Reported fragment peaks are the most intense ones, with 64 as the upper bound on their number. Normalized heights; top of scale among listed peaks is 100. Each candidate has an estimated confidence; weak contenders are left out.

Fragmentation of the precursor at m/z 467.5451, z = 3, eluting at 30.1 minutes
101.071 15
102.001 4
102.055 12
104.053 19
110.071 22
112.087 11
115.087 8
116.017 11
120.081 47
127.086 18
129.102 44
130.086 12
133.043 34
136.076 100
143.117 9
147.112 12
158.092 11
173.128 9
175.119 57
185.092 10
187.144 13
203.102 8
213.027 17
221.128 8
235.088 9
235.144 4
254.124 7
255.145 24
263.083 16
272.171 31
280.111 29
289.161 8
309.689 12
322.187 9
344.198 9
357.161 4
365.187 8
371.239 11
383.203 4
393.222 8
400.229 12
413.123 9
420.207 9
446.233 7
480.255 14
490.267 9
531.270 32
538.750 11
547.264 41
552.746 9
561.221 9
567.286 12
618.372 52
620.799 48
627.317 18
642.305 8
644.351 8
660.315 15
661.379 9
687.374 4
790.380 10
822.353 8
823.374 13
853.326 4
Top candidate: C[Carbamidomethyl]FNRYEMQPR, 99%
Modified residues: carbamidomethylation on C1
Formula: C59H89N19O17S2
Calculated monoisotopic mass: 1399.6125 Da
Mass error: +0.7 ppm
Intensity explained: 55%
Protein: Metalloendopeptidase (DPMN_150151, A0A9D4J612)
Location: 640-649
Neutral mass: 1399.613 Da
Stretches of unproven order: N3-R4
Explained peaks:
175.12	y1
272.17	y2
400.23	y3
531.27	y4
660.32	y5
823.37	y6
547.26	y8^2
620.80	y9^2
158.09	y1-NH3
255.15	y2-NH3
383.20	y3-NH3
642.31	y5-H2O
538.75	y8-NH3^2
561.22	b4-NH3
853.33	b6-NH3
133.04	a1
280.11	a2
357.16	int(MQP)
101.07	immonium Q
102.06	immonium E
104.05	immonium M
112.09	immonium R-NH3
120.08	immonium F
136.08	immonium Y

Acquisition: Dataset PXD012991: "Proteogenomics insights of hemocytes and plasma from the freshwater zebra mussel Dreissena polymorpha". Taxonomy: Dreissena polymorpha. Proteins run briefly into SDS-PAGE, excised as a single band, trypsin digested; peptides analysed by LC-MS/MS on a Q Exactive HF. Proteolysis was carried out with trypsin.